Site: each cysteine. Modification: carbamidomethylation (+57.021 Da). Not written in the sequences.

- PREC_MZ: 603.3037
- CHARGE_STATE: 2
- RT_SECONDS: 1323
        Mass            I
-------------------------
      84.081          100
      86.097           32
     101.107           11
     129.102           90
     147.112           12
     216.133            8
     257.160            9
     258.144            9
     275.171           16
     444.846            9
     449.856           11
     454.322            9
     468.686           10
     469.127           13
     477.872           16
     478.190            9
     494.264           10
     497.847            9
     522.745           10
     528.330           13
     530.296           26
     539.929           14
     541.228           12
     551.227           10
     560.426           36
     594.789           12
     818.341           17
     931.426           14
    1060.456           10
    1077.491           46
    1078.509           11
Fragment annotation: imm. K-NH3 84.081; imm. L/I 86.097; a1+ 101.107; y1-H2O+ 129.102; y1+ 147.112; b2+ 216.133; y2-H2O+ 257.160; y2-NH3+ 258.144; y2+ 275.171; p-NH3++ 594.789; b7+ 818.341; b8+ 931.426; y9-NH3+ 1060.456; y9+ 1077.491
What it could be:
1. KSEESQEIQK: 99%
Mods: none
Chemical formula: C49H84N14O21
Calculated mass: 1204.5935 Da
Mass error: -0.6 ppm
Matched intensity: 63%
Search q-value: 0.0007
Protein: Rho-associated protein kinase 2 (Rock2, P70336)
Taxon: Mus musculus
Observed mass: 1204.593 Da

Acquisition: Organism of origin: Mus musculus. Conditions of this sample: treatment: proximity labeling with Lamp1 bait. Digestion: trypsin. Spectra were acquired by HCD fragmentation; the instrument was Q Exactive.